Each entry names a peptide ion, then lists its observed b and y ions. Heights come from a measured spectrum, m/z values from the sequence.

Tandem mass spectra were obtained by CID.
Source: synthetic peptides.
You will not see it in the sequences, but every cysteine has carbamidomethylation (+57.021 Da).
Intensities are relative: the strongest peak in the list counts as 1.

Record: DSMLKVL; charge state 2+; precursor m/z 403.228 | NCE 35
BEGIN PEAKS
472.349 1.000 [y4]
603.390 0.790 [y5]
674.354 0.567 [b6]
359.265 0.395 [y3]
203.066 0.329 [b2]
447.191 0.217 [b4]
302.199 0.192 [y5++]
132.102 0.188 [y1]
334.107 0.172 [b3]
231.170 0.161 [y2]
575.286 0.134 [b5]
345.715 0.133 [y6++]
288.147 0.115 [b5++]
337.681 0.104 [b6++]
690.422 0.009 [y6]
END PEAKS

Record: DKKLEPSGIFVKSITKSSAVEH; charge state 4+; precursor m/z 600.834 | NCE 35
BEGIN PEAKS
719.735 1.000 [y20+++]
716.893 0.498 [y13++]
749.086 0.435 [b21+++]
629.289 0.372 [y6]
822.472 0.368 [b15++]
671.890 0.354 [b12++]
485.308 0.270 [b4]
529.777 0.266 [y10++]
643.359 0.266 [y12++]
614.351 0.258 [b5]
486.261 0.206 [y9++]
478.265 0.202 [y13+++]
801.946 0.198 [y15++]
893.989 0.198 [y17++]
534.966 0.180 [y15+++]
677.037 0.179 [y19+++]
886.519 0.172 [b16++]
757.384 0.151 [y7]
558.308 0.151 [b10++]
593.825 0.150 [y11++]
563.977 0.150 [y16+++]
542.257 0.134 [y5]
673.049 0.128 [b19+++]
639.342 0.125 [y18+++]
845.462 0.120 [y16++]
1009.070 0.113 [b19++]
515.959 0.109 [y14+++]
429.242 0.108 [y12+++]
968.541 0.102 [b9]
706.072 0.101 [b20+++]
773.435 0.090 [y14++]
548.650 0.085 [b15+++]
455.225 0.081 [y4]
798.436 0.081 [b7]
958.510 0.080 [y18++]
858.432 0.079 [y8]
855.457 0.070 [b8]
244.129 0.068 [b2]
514.968 0.064 [b14+++]
762.434 0.063 [y21+++]
971.516 0.061 [y9]
715.406 0.061 [b13++]
243.158 0.059 [b4++]
477.273 0.058 [b13+++]
620.359 0.055 [b17+++]
266.817 0.054 [b7+++]
1058.548 0.054 [y10]
1058.604 0.054 [b20++]
285.119 0.053 [y2]
607.843 0.052 [b11++]
973.552 0.052 [b18++]
379.196 0.051 [y7++]
428.232 0.049 [b8++]
372.224 0.048 [b3]
372.541 0.048 [b10+++]
396.219 0.046 [y11+++]
253.133 0.043 [y7+++]
405.564 0.042 [b11+++]
448.262 0.040 [b12+++]
228.116 0.038 [y4++]
315.148 0.032 [y6++]
353.521 0.030 [y10+++]
285.824 0.028 [b8+++]
356.205 0.025 [b6++]
384.188 0.022 [y3]
205.455 0.018 [b5+++]
1115.609 0.016 [b10]
1214.678 0.016 [b11]
323.519 0.012 [b9+++]
286.815 0.009 [y8+++]
1186.643 0.006 [y11]
1542.889 0.003 [b14]
1123.126 0.002 [b21++]
1545.864 0.001 [y14]
1432.779 0.001 [y13]
1285.711 0.001 [y12]
1079.099 0.001 [y20++]
END PEAKS

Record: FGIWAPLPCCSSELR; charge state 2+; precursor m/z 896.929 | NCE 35
BEGIN PEAKS
1218.561 1.000 [y10]
1008.424 0.489 [y8]
575.298 0.311 [b5]
785.434 0.250 [b7]
1289.581 0.201 [b11]
1289.598 0.201 [y11]
738.342 0.179 [y12++]
609.784 0.102 [y10++]
645.302 0.088 [y11++]
504.261 0.085 [b4]
504.278 0.085 [y4]
751.340 0.027 [y6]
823.395 0.022 [y14++]
1121.508 0.021 [y9]
672.350 0.019 [b6]
794.884 0.015 [y13++]
318.181 0.013 [b3]
591.310 0.013 [y5]
882.487 0.013 [b8]
1475.677 0.012 [y12]
1618.739 0.012 [b14]
417.246 0.011 [y3]
1505.655 0.011 [b13]
1042.518 0.011 [b9]
288.203 0.010 [y2]
911.371 0.008 [y7]
1202.549 0.007 [b10]
456.189 0.003 [y7++]
561.258 0.003 [y9++]
1588.761 0.002 [y13]
END PEAKS

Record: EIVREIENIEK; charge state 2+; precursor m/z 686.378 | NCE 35
BEGIN PEAKS
1225.642 1.000 [b10]
1096.600 0.804 [b9]
869.473 0.737 [b7]
621.856 0.603 [y10++]
983.516 0.459 [b8]
503.282 0.434 [y4]
632.325 0.369 [y5]
740.430 0.354 [b6]
276.155 0.269 [y2]
243.134 0.209 [b2]
389.239 0.188 [y3]
627.346 0.181 [b5]
613.325 0.173 [b10++]
498.303 0.167 [b4]
745.409 0.160 [y6]
565.314 0.159 [y9++]
548.803 0.132 [b9++]
314.177 0.103 [b5++]
874.452 0.098 [y7]
515.780 0.090 [y8++]
492.261 0.082 [b8++]
1242.705 0.060 [y10]
1129.621 0.058 [y9]
342.202 0.057 [b3]
1030.553 0.030 [y8]
373.208 0.026 [y6++]
435.240 0.013 [b7++]
END PEAKS

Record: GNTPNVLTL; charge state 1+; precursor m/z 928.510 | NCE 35
BEGIN PEAKS
656.398 1.000 [y6]
797.415 0.793 [b8]
696.367 0.673 [b7]
757.445 0.249 [y7]
583.283 0.205 [b6]
484.215 0.028 [b5]
445.302 0.015 [y4]
871.488 0.013 [y8]
559.345 0.007 [y5]
273.119 0.003 [b3]
END PEAKS

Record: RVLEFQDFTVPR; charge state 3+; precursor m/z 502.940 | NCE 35
BEGIN PEAKS
518.267 1.000 [b8++]
472.288 0.952 [y4]
568.790 0.736 [b9++]
387.219 0.599 [b6++]
444.732 0.528 [b7++]
371.240 0.513 [y3]
734.383 0.455 [y6]
272.172 0.399 [y2]
619.356 0.310 [y5]
618.325 0.289 [b10++]
498.303 0.258 [b4]
645.372 0.246 [b5]
888.457 0.239 [b7]
310.182 0.215 [y5++]
773.430 0.147 [b6]
323.190 0.129 [b5++]
431.725 0.127 [y7++]
367.695 0.127 [y6++]
369.261 0.121 [b3]
186.124 0.050 [y3++]
175.119 0.030 [y1]
236.648 0.030 [y4++]
626.322 0.029 [y10++]
666.851 0.024 [b11++]
1035.526 0.023 [b8]
862.442 0.020 [y7]
249.655 0.015 [b4++]
256.177 0.011 [b2]
185.134 0.008 [b3++]
675.856 0.007 [y11++]
505.259 0.005 [y8++]
1009.510 0.002 [y8]
END PEAKS

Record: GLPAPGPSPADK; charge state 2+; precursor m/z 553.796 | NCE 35
BEGIN PEAKS
468.743 1.000 [y10++]
768.389 0.235 [y8]
339.203 0.073 [b4]
936.479 0.038 [y10]
384.698 0.026 [y8++]
268.166 0.019 [b3]
839.426 0.015 [y9]
677.362 0.007 [b8]
671.336 0.007 [y7]
614.314 0.006 [y6]
493.277 0.006 [b6]
430.230 0.006 [y4]
960.479 0.004 [b11]
845.452 0.003 [b10]
171.113 0.003 [b2]
436.255 0.003 [b5]
525.285 0.002 [y11++]
262.140 0.002 [y2]
517.262 0.001 [y5]
420.217 0.001 [y9++]
774.414 0.001 [b9]
336.172 0.001 [y7++]
333.177 0.001 [y3]
END PEAKS

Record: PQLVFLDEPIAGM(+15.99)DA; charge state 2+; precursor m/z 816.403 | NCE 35
BEGIN PEAKS
690.313 1.000 [y7]
942.493 0.841 [b8]
1152.630 0.558 [b10]
698.424 0.426 [b6]
1194.535 0.387 [y11]
934.382 0.342 [y9]
1047.466 0.341 [y10]
438.271 0.320 [b4]
480.176 0.318 [y5]
1223.667 0.310 [b11]
585.340 0.306 [b5]
409.139 0.156 [y4]
339.203 0.104 [b3]
1280.688 0.035 [b12]
1293.603 0.035 [y12]
352.117 0.035 [y3]
593.260 0.021 [y6]
1427.724 0.016 [b13]
1039.546 0.011 [b9]
1406.687 0.001 [y13]
819.355 0.001 [y8]
END PEAKS